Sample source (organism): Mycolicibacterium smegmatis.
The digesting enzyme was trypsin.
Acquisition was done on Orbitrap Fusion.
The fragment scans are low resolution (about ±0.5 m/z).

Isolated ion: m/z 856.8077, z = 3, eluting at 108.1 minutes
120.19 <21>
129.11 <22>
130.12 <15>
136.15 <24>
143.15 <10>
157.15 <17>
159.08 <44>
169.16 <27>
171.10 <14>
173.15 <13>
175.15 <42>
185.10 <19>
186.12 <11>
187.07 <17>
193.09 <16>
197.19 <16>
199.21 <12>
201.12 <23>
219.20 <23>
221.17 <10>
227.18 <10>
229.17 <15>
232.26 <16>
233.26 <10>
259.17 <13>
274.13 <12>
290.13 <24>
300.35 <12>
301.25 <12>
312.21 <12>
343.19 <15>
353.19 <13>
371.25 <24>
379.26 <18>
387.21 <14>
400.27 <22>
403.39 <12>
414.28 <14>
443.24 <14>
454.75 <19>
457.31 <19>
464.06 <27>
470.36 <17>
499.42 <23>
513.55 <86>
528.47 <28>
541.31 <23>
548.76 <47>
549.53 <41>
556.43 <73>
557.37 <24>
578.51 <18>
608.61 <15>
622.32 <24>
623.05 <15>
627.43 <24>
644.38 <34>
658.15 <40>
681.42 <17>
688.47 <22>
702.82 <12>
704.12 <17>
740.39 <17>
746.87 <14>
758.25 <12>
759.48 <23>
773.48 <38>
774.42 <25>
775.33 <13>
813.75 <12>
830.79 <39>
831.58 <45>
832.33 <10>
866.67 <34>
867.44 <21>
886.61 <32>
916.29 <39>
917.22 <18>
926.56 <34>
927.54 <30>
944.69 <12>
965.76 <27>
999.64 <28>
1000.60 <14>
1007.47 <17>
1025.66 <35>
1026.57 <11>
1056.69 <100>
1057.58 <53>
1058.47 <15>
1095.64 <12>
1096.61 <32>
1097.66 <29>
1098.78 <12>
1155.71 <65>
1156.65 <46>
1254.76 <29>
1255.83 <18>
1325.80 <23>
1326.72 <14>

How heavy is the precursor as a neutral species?
Result 2567.401 Da; calc: (m/z − 1.00728) × 3.

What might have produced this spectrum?
KGSALVPSWVAFAVVGLLEQHFGR
Match confidence: 99%

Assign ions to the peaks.
mz,ion
120.19,immonium F
157.15,y1-H2O
159.08,immonium W
169.16,b2-NH3
175.15,y1
229.17,b5++
232.26,y2
379.26,y3
457.31,b5
464.06,b9++
513.55,b10++
528.47,a6
548.76,y15+++ or b11++
556.43,b6
557.37,b6 iso1
578.51,y10++
627.43,y5-NH3
644.38,y5
658.15,b13++
773.48,y6
774.42,y6 iso1
886.61,y7
926.56,b9
999.64,y8
1000.60,y8 iso1
1025.66,b10
1026.57,b10 iso1
1056.69,y9
1057.58,y9 iso1
1095.64,b21++
1096.61,b11
1155.71,y10
1156.65,y10 iso1
1254.76,y11
1255.83,y11 iso1
1325.80,y12
1326.72,y12 iso1

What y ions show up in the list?
y1, y2, y3, y5, y6, y7, y8, y9, y10, y11 and y12.

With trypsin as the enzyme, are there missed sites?
1, namely after K1.

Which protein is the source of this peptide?
DNA topoisomerase 1 (topA, A0R5D9), residues 548 to 571.

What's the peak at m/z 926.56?
m/z 926.56 is due to b9, that is, the first 9 residues (KGSALVPSW), charge 1+.